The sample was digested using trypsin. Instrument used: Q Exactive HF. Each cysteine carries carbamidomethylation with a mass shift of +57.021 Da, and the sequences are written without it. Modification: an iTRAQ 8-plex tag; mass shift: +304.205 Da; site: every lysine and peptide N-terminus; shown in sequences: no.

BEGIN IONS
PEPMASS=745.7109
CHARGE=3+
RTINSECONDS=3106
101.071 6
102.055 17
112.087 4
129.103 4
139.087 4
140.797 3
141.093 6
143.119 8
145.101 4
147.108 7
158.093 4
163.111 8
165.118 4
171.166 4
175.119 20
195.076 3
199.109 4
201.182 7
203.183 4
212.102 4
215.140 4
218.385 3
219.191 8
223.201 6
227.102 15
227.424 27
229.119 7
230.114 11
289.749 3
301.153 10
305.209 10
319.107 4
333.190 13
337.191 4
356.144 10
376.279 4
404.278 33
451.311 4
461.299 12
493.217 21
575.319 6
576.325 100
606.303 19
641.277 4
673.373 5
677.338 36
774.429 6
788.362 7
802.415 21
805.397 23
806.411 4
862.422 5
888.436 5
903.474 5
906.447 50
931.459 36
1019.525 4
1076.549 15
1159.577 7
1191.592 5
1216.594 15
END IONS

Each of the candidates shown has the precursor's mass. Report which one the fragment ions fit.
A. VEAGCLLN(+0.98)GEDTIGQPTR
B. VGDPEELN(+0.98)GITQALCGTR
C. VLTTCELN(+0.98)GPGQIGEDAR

Answer: B, VGDPEELN(+0.98)GITQALCGTR. Matched b and y ions: 2 for A, 18 for B and 2 for C.

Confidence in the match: 99%
Fragment ions:
- 576.325: b3
- 906.447: y8
- 931.459: b6
- 677.338: y6
- 404.278: b1
- 805.397: y7
- 802.415: b5
- 493.217: y4
- 175.119: y1
- 606.303: y5
- 102.055: imm(E)
- 1076.549: y10
- 227.102: int(PE)
- 1216.594: b9
- 333.190: y3
- 461.299: b2
- 230.114: int(TQ)
- 356.144: int(PEE)
- 305.209: whole tag
- 788.362: y7-NH3
- 229.119: int(LN(+0.98))
- 1159.577: b8
- 101.071: imm(Q)
- 774.429: a5
- 1191.592: y11
- 673.373: b4
- 903.474: a6
- 888.436: y8-H2O
- 1019.525: y9
- 212.102: int(TQ-H2O)
- 112.087: imm(R-NH3)
- 376.279: a1
- 199.109: int(PE-CO)
- 215.140: int(IT)
- 641.277: int(PEELN(+0.98)G)
- 319.107: int(CGT)
- 158.093: y1-NH3